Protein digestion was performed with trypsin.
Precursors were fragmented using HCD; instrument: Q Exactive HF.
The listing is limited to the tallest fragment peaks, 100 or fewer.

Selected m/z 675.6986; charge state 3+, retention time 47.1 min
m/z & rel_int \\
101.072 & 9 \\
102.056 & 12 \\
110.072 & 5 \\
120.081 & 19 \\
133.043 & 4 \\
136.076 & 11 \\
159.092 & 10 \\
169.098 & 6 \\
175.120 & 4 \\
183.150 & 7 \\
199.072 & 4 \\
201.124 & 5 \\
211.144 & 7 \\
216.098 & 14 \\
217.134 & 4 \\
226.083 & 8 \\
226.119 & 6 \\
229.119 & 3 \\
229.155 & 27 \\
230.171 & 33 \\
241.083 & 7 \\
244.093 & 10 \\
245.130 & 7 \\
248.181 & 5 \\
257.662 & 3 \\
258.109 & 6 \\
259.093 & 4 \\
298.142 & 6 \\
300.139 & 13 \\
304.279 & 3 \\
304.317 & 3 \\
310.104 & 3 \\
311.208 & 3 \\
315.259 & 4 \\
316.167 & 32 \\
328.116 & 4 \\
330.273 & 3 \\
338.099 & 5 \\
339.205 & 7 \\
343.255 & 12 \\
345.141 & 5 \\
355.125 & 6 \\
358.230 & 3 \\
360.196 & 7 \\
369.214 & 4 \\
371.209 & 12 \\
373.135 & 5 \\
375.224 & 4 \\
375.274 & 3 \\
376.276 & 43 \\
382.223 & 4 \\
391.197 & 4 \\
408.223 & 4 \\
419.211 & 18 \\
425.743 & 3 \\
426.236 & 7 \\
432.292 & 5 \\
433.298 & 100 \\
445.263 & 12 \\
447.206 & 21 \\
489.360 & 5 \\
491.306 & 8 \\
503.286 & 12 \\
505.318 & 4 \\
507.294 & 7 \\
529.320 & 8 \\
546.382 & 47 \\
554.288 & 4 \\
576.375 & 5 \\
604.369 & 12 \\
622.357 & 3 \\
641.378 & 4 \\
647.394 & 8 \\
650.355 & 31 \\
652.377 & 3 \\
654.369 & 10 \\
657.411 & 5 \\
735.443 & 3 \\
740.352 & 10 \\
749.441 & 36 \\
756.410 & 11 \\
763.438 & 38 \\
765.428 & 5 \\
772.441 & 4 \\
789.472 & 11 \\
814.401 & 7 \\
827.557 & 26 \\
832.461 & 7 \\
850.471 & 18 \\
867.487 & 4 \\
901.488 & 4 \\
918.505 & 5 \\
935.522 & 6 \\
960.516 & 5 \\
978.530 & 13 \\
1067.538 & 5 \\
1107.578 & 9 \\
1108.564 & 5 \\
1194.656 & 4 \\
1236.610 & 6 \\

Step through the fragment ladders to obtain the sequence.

The precursor has m/z 675.6986 and charge 3+, which gives a neutral mass of 2024.074 Da.

y ions in order from the C-terminus, measured from water plus a proton (19.018):
y1 376.276: +357.258 = K(+229.16)
y2 433.298: +57.022 = G
y3 546.382: +113.084 = L/I
y5 789.472: +243.090 = perhaps D + Q, or E + N, or G + W (order unknown)
y6 918.505: +129.033 = E
Step from the final y ion to the whole peptide (MH+): 1106.58 = a gap, not read here

Here is the b series, read from the N-terminus and starting from a proton (1.007):
b1 343.255: +342.248 = L/I with the terminal +229.16
b2 503.286: +160.031 = C(+57.02)
b3 650.355: +147.069 = F
b4 763.438: +113.083 = L/I
b5 850.471: +87.033 = S
b6 978.530: +128.059 = Q
b7 1107.578: +129.048 = E
b8 1236.610: +129.032 = E

These singly charged ions give only part of the sequence: (tmt)-LC(cam)FLSQEE{243.090}LGK(tmt). L = Leu or Ile.

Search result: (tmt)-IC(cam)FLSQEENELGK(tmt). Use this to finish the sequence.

NE weighs 243.086, for the gap of 243.090.
Whole peptide: calculated 2024.065 Da, measured 2024.074.

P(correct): 99%
Matched peaks:
y1 +K(tmt) 376.28
y2 +G 433.30
y3 +L 546.38
y5 +NE 789.47
y6 +E 918.51
b1 +(tmt)-I 343.26
b2 +C(cam) 503.29
b3 +F 650.36
b4 +L 763.44
b5 +S 850.47
b6 +Q 978.53
b7 +E 1107.58
b8 +E 1236.61
y4-H2O 657.41
y5-NH3 772.44
y6-NH3 901.49
b5-H2O 832.46
b6-H2O 960.52
a1 315.26
a3 622.36
a4 735.44
int SQE 345.14
int EEN-H2O 355.13
int EEN 373.14
imm(Q) 101.07
imm(E) 102.06
imm(F) 120.08
imm(C(cam)) 133.04
whole tag 230.17
Probably mixed in: (tmt)-QSPVDIDTGTAQHDPSLQPLLIC(cam)YDK(tmt) (5+), giving b2 445.26, y2 491.31, b4 641.38, y3 654.37, b5 756.41, y4 814.40